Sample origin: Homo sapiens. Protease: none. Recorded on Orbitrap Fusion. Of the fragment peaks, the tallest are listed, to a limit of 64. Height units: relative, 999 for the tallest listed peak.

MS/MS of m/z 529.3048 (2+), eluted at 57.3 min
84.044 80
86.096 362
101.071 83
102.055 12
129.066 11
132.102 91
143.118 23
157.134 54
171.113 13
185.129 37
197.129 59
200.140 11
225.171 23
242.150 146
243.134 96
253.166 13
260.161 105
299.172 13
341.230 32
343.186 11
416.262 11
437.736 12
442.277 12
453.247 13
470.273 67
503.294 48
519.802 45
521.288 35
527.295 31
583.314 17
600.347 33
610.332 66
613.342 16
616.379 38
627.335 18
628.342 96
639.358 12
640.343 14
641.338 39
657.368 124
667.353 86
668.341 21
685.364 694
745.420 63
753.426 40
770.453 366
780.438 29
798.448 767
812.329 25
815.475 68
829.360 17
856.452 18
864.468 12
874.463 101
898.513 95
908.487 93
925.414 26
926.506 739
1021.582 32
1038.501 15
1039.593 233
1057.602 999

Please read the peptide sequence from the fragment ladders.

The 2+ precursor ion, m/z 529.3048, has neutral mass 1056.595 Da.

b ions: N-terminus first, starting mass one proton (1.007):
b 341.230: +340.223 = a gap, left open
b 470.273: +129.043 = E
b 527.295: +57.022 = G
b 628.342: +101.047 = T
b 685.364: +57.022 = G
b 798.448: +113.084 = L/I
b 926.506: +128.058 = Q
Gap between the last b ion and the whole peptide (MH+, less water): 113.09 = L/I

What the steps support is [340.223 Da]EGTGLQL; they leave the rest open. L is written for L/I.

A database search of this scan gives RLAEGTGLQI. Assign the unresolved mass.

340.223 Da is RLA, whose residues add up to 340.222.
Peptide mass: 1056.593 Da (calculated).

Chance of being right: 0.99
What each peak is:
1057.602: precursor
798.448: b8
926.506: b9
685.364: b7
770.453: a8
86.096: immonium L/I
242.150: y2-H2O
657.368: a7
260.161: y2
628.342: b6
243.134: y2-NH3
898.513: a9
908.487: b9-H2O
132.102: y1
667.353: b7-H2O
101.071: immonium Q
84.044: immonium E-H2O
470.273: b4
610.332: b6-H2O
157.134: internal LA-CO
185.129: internal LA
600.347: a6
341.230: b3
527.295: b5
780.438: b8-H2O
143.118: internal GL-CO
668.341: b7-NH3
253.166: b2-NH3
299.172: internal GLQ
453.247: b4-NH3
171.113: internal GL
102.055: immonium E
442.277: a4
343.186: b7++